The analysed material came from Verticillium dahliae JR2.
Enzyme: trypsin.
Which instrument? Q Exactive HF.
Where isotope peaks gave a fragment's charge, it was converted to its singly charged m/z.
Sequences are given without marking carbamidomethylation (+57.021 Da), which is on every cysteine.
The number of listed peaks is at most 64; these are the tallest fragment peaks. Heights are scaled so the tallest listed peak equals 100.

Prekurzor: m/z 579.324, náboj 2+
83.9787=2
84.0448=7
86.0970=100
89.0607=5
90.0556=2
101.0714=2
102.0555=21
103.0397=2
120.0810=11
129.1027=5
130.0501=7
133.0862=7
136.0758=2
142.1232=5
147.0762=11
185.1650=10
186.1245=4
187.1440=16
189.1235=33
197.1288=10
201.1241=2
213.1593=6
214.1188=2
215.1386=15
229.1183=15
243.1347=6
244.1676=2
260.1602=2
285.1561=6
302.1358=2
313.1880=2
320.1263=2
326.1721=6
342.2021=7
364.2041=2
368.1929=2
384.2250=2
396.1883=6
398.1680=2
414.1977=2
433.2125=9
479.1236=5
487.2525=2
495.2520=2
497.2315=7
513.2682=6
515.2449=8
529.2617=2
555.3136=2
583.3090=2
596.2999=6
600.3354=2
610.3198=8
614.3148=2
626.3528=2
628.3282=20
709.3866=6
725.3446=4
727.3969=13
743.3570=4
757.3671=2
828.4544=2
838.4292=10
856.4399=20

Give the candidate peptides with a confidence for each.
* ITEAGGVVELVA (secure)

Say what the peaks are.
{"84.0448": "immonium E-H2O", "86.0970": "immonium L/I", "90.0556": "y1", "102.0555": "immonium E", "185.1650": "internal LV-CO", "187.1440": "a2", "189.1235": "y2", "197.1288": "b2-H2O", "201.1241": "internal VE-CO", "213.1593": "internal LV", "214.1188": "internal GGV", "215.1386": "b2", "229.1183": "internal VE", "243.1347": "internal EL", "285.1561": "internal AGGV", "302.1358": "internal TEA", "313.1880": "internal GGVV", "326.1721": "b3-H2O", "342.2021": "internal VEL", "529.2617": "b6", "600.3354": "a7", "610.3198": "b7-H2O", "628.3282": "b7", "709.3866": "b8-H2O", "727.3969": "b8", "838.4292": "b9-H2O", "856.4399": "b9"}